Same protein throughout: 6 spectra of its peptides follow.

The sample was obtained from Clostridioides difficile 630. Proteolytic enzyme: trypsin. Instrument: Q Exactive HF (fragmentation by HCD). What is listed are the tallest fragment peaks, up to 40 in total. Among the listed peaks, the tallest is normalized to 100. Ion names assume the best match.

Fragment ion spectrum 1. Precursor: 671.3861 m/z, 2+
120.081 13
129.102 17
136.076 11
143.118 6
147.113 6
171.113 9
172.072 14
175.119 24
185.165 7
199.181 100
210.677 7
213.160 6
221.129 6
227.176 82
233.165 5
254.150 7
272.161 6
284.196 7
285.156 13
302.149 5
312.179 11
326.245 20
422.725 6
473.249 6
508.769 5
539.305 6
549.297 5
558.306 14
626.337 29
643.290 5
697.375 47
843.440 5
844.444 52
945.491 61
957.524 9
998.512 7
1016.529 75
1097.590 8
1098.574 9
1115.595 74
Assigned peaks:
120.081: F immonium
143.118: int VA-CO
171.113: int VA
175.119: y1
185.165: int IV-CO
199.181: a2
213.160: int IV
227.176: b2
254.150: int VAT-H2O
272.161: int VAT
284.196: int IVA
312.179: y2
326.245: b3
422.725: y7^2
473.249: y8^2
508.769: y9^2
539.305: y4
549.297: y10-H2O^2
558.306: y10^2
626.337: y5
697.375: y6
844.444: y7
945.491: y8
998.512: y9-H2O
1016.529: y9
1097.590: y10-H2O
1098.574: y10-NH3
1115.595: y10
Proposed sequence: IIVATFASNIHR (high, 99%)

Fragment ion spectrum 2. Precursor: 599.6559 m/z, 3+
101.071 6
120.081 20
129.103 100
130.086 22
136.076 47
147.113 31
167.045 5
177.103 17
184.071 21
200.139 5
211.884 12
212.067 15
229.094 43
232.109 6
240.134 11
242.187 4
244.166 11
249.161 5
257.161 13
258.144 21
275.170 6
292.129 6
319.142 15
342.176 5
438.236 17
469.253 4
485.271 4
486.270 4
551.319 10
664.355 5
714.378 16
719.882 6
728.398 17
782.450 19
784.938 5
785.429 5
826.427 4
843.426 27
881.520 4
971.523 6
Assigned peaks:
101.071: Q immonium
129.103: y1-H2O
130.086: y1-NH3
136.076: Y immonium
147.113: y1
212.067: b2-NH3
229.094: b2
242.187: int IK
257.161: y2-H2O
258.144: y2-NH3
275.170: y2
292.129: int YQ
342.176: b3
438.236: y3
469.253: b8-NH3^2
485.271: int NIKE
486.270: y7^2
551.319: y4
664.355: y10^2
714.378: y5
719.882: y11-NH3^2
728.398: y11^2
784.938: y12^2
843.426: y6
971.523: y7
Proposed sequence: NNIKENLKEYLYQK (high, 99%)

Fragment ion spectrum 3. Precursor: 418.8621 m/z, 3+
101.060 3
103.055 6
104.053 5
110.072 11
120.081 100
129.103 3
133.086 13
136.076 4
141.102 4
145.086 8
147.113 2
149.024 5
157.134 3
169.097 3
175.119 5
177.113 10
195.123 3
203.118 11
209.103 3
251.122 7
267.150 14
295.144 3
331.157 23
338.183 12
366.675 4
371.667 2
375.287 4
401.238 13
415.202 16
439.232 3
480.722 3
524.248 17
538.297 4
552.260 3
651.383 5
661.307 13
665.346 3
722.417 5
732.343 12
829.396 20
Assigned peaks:
104.053: M immonium
110.072: H immonium
120.081: F immonium
136.076: Y immonium
141.102: int PA-CO
169.097: int PA
175.119: y1
209.103: int AH
267.150: a2
295.144: b2
331.157: y5^2
338.183: y2
366.675: y6^2
415.202: y7^2
480.722: y8^2
524.248: y4
661.307: y5
732.343: y6
829.396: y7
Proposed sequence: FFMPAHGEYR (high, 99%)

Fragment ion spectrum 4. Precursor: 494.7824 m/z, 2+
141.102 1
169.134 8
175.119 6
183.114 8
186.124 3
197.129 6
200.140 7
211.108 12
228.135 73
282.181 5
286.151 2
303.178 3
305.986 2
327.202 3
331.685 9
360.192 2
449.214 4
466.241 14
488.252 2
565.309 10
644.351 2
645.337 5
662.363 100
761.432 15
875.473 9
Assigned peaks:
169.134: int VP-CO
175.119: y1
197.129: int VP
200.140: a2
211.108: b2-NH3
228.135: b2
286.151: y3-NH3
303.178: y3
327.202: b3
331.685: y6^2
360.192: int PVY
449.214: y4-NH3
466.241: y4
488.252: int PVYGA
565.309: y5
645.337: y6-NH3
662.363: y6
761.432: y7
875.473: y8
Proposed sequence: INVPVYGAR (high, 99%)

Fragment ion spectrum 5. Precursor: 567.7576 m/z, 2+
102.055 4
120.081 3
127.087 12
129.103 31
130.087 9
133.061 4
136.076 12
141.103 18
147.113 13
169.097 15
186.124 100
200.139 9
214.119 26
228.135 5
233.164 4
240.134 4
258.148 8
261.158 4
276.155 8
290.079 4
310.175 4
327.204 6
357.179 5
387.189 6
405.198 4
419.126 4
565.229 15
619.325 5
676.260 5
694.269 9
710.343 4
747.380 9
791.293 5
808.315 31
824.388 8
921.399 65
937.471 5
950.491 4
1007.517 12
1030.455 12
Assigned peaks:
102.055: E immonium
129.103: y1-H2O
130.087: y1-NH3
147.113: y1
186.124: a2
200.139: int LN-CO
214.119: b2
228.135: int LN
258.148: y2-H2O
276.155: y2
290.079: int EC(+57.02)
310.175: b3-NH3
327.204: b3
357.179: int LNE
387.189: y3-H2O
405.198: y3
419.126: int EC(+57.02)E
565.229: y4
676.260: y5-H2O
694.269: y5
791.293: y6-NH3
808.315: y6
921.399: y7
Proposed sequence: NVLNEC(+57.02)EEK (high, 99%)

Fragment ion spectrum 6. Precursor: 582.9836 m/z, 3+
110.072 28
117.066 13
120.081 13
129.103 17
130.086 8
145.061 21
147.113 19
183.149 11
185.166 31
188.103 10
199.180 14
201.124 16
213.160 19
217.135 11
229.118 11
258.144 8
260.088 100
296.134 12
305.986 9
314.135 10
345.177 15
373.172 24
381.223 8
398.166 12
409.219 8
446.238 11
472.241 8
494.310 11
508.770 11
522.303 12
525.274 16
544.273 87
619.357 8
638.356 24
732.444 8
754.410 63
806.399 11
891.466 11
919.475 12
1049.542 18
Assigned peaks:
110.072: H immonium
117.066: a2
129.103: y1-H2O
130.086: y1-NH3
145.061: b2
147.113: y1
185.166: int LV-CO
201.124: int IS
213.160: int LV
229.118: int DL
258.144: y2-H2O
260.088: b3
296.134: int SAH
345.177: a4
373.172: b4
398.166: int PGNE
409.219: int ISAH
446.238: y8^2
472.241: b5
525.274: y10^2
544.273: y5
638.356: y12^2
754.410: y7
891.466: y8
1049.542: y10
Proposed sequence: SGDLVIISAHPIPGNEK (high, 99%)

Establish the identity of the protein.
Ribonuclease J (rnj, Q18BF6).

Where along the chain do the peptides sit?
INVPVYGAR (92-100), IIVATFASNIHR (229-240), SGDLVIISAHPIPGNEK (326-342), FFMPAHGEYR (388-397), NVLNECEEK (513-521), NNIKENLKEYLYQK (531-544).

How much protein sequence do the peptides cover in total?
Coverage 13% (71/558 residues).